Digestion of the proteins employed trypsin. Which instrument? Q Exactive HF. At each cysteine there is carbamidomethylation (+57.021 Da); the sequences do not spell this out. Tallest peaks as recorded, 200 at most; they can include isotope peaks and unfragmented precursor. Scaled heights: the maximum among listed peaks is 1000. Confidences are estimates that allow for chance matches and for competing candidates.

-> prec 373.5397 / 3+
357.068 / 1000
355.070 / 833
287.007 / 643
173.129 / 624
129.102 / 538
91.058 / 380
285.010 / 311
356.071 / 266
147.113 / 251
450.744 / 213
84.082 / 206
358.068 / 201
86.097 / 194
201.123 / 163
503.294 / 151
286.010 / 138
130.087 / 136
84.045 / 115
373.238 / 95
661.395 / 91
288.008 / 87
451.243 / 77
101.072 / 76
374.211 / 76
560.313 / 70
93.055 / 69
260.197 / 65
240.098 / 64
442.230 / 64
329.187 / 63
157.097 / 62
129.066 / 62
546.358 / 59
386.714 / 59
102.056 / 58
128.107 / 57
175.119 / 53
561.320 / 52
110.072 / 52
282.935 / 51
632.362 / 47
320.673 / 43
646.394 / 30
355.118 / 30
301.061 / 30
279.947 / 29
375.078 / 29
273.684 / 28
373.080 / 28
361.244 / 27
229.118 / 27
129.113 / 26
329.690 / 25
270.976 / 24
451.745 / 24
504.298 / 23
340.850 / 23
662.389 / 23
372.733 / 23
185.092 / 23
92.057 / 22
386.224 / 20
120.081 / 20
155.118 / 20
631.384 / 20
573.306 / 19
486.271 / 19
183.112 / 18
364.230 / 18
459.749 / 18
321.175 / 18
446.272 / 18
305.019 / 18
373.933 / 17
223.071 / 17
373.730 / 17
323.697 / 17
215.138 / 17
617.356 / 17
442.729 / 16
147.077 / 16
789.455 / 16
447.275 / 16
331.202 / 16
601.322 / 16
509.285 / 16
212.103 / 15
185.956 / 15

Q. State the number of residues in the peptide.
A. Number of residues: 10.

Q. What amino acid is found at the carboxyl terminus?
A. Lysine (K)

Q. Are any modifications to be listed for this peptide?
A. None to report.

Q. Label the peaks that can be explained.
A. y1 +K = 147.11; y2 +I = 260.20; y3 +T = 361.24; y5 +GK = 546.36; y5²⁺ = 273.68; y6 +D = 661.40; y6²⁺ = 331.20; y7 +Q = 789.46; y8²⁺ +E = 459.75; y9²⁺ +V = 509.29; b2 +TV = 201.12; y1-H2O = 129.10; y1-NH3 = 130.09; y7-H2O²⁺ = 386.22; y7-NH3²⁺ = 386.71; y8-H2O²⁺ = 450.74; b2-H2O = 183.11; a2 = 173.13; imm. E-H2O = 84.05; imm. K-NH3 = 84.08; imm. L/I = 86.10; imm. Q = 101.07; imm. E = 102.06; y8-H2O²⁺ isotope = 451.24; y8-H2O²⁺ 2nd isotope = 451.75

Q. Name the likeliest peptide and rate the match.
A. TVEQDGKTIK - 99%

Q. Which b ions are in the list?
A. b2.

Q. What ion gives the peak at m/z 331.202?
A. That peak, m/z 331.202, is y6²⁺: the last 6 residues (DGKTIK), charge 2+.

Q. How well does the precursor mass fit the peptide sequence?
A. The theoretical m/z is 373.5399, which gives an error of -0.6 ppm.